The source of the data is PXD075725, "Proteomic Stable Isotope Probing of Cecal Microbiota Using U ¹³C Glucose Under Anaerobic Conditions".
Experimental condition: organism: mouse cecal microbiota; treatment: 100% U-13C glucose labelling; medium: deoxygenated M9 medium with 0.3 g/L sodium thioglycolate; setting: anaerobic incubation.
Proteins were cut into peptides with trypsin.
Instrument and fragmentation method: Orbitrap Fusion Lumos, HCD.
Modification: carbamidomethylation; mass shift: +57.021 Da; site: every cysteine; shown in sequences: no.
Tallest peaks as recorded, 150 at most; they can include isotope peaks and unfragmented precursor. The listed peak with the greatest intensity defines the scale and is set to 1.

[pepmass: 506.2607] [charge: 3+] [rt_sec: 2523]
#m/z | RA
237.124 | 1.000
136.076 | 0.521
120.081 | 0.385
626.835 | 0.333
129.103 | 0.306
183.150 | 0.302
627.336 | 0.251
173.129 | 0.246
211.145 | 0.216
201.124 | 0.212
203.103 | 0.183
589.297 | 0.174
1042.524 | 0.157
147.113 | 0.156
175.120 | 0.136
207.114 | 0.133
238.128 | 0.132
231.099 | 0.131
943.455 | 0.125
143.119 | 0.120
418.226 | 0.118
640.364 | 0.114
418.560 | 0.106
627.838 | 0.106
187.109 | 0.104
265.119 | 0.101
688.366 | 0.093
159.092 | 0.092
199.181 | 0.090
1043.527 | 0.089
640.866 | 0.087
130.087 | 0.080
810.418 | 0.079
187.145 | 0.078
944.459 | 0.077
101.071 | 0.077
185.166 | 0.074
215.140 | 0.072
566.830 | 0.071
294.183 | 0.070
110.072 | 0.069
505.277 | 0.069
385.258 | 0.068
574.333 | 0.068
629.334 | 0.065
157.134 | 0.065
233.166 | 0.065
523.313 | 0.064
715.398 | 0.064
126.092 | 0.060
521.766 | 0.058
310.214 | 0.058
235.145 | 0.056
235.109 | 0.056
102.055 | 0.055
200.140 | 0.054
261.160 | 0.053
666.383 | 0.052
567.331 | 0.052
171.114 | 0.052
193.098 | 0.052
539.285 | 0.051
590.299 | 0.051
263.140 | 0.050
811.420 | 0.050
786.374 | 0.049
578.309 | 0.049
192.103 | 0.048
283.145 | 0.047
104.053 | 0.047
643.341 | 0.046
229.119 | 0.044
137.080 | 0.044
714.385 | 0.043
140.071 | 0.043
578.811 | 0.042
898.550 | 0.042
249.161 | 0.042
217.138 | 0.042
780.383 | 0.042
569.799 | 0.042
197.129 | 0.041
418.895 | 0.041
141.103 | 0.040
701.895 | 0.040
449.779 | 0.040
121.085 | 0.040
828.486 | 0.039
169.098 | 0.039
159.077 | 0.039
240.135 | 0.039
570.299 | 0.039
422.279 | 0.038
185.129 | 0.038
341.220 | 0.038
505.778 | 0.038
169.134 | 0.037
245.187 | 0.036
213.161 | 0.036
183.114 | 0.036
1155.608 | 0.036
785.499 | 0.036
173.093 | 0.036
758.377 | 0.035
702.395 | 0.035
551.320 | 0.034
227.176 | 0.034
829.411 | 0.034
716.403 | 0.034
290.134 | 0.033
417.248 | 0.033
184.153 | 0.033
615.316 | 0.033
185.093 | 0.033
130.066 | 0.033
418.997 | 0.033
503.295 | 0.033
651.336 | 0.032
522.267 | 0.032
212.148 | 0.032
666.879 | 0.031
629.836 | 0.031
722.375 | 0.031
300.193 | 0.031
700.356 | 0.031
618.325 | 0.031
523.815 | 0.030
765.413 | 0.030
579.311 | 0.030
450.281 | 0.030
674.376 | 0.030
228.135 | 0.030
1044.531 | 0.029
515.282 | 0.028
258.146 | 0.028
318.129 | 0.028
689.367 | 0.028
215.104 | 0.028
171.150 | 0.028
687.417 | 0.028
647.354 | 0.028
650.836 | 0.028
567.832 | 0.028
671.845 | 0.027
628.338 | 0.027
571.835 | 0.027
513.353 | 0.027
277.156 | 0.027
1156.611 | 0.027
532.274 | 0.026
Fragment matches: y1 = 147.113, y2 = 294.183, y3 = 422.279, y4 = 551.320, y5 = 714.385, y6 = 829.411, y7 = 943.455, y8 = 1042.524, y8^2+ = 521.766, y9 = 1155.608, y9^2+ = 578.309, y10^2+ = 626.835, y10^3+ = 418.226, b2 = 265.119, b6 = 688.366, y1-H2O = 129.103, y1-NH3 = 130.087, y2-NH3 = 277.156, y9-NH3^2+ = 569.799, y10-NH3^2+ = 618.325, b7-NH3 = 786.374, a2 = 237.124, PLV internal = 310.214, PLVND internal = 539.285, imm(E) = 102.055, imm(F) = 120.081, imm(Y) = 136.076, imm(F) iso1 = 121.085, imm(Y) iso1 = 137.080, a2 iso1 = 238.128, y10^3+ iso1 = 418.560, y10^3+ iso2 = 418.895, y8^2+ iso1 = 522.267, y9-NH3^2+ iso1 = 570.299, y9^2+ iso1 = 578.811, y9^2+ iso2 = 579.311, y10^2+ iso1 = 627.336, y10^2+ iso2 = 627.838, y10^2+ iso3 = 628.338, b6 iso1 = 689.367, y7 iso1 = 944.459, y8 iso1 = 1043.527, y8 iso2 = 1044.531, y9 iso1 = 1156.611
Ranking:
1. TYPLVNDYEKFK: 99%
Chemical formula: C72H105N15O21
Calculated monoisotopic mass: 1515.7609 Da
Precursor mass error: -0.4 ppm
Observed mass: 1515.760 Da